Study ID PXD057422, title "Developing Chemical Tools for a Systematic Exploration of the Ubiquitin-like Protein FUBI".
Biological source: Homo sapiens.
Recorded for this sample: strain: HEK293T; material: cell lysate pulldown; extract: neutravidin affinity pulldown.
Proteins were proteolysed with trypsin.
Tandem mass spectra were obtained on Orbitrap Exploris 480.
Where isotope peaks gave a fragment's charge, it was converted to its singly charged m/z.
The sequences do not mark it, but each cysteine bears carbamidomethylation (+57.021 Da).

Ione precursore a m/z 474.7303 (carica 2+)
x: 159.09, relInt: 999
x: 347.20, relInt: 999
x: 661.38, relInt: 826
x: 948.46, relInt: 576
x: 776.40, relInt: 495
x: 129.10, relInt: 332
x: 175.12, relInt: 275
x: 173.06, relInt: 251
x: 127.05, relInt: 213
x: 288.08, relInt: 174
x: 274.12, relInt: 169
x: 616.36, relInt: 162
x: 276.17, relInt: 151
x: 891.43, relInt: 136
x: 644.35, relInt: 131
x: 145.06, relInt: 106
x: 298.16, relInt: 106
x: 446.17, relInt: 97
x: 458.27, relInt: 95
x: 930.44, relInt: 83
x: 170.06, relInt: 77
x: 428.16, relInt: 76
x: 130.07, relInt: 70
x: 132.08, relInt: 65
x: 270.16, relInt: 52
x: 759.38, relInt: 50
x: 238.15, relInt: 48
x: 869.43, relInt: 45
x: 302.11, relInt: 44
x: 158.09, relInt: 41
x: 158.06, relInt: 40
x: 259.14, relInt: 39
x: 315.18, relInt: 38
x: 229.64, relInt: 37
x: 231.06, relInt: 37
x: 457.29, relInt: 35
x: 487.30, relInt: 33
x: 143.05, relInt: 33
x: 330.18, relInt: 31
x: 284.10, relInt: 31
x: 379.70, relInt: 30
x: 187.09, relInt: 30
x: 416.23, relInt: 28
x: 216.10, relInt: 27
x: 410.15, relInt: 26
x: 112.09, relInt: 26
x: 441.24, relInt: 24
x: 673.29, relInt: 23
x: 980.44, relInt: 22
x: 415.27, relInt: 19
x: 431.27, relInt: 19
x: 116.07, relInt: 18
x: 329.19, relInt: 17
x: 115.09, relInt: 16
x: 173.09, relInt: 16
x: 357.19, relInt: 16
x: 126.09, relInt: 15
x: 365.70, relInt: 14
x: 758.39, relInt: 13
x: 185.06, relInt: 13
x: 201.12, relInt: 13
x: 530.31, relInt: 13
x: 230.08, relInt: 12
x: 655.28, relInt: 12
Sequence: GDDWKATR, 99%
Modified residues: none
Molecular formula: C40H61N13O14
Bond coverage: 7 of 7
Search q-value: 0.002
Order not shown by the fragments: none
Ions assigned:
* 112.09 = imm(R-NH3)
* 145.06 = a2
* 158.09 = y1-NH3
* 159.09 = imm(W)
* 173.06 = b2
* 173.09 = internal AT
* 175.12 = y1
* 229.64 = y4-NH3++
* 231.06 = internal DD
* 238.15 = y4++
* 259.14 = y2-NH3
* 274.12 = internal DW-CO
* 276.17 = y2
* 288.08 = b3
* 302.11 = internal DW
* 315.18 = internal WK
* 329.19 = y3-H2O
* 330.18 = y3-NH3
* 347.20 = y3
* 379.70 = y6-H2O++
* 457.29 = y4-H2O
* 458.27 = y4-NH3
* 644.35 = y5-NH3
* 655.28 = b6-H2O
* 661.38 = y5
* 673.29 = b6
* 758.39 = y6-H2O
* 759.38 = y6-NH3
* 776.40 = y6
* 891.43 = y7
* 948.46 = prec